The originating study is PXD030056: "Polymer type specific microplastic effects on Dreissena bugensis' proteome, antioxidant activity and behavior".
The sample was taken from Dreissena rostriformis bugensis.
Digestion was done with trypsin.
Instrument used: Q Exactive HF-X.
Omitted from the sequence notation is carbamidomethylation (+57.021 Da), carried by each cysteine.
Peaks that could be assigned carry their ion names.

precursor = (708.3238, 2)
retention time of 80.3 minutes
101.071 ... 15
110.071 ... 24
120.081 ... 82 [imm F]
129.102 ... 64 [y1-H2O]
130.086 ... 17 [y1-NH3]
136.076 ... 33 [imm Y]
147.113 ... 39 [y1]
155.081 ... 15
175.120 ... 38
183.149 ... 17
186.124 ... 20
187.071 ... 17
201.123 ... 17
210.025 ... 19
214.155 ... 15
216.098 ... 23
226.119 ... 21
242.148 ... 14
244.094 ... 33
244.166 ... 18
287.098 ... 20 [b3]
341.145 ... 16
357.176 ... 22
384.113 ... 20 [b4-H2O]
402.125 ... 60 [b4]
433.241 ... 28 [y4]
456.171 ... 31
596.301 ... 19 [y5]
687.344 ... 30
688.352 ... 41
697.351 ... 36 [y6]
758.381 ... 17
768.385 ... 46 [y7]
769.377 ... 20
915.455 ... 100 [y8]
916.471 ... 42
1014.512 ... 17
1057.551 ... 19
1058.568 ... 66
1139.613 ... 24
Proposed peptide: DGNDVFATYNATK
Certainty: high
Mods: none; Formula: C61H90N16O23; Explained intensity: 46%; Bond coverage: 8 of 12; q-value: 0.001; Protein: 2-oxoisovalerate dehydrogenase subunit alpha (DPMN_093686, A0A9D4R254); Residues the ladder does not order: D1-N3, N10-T12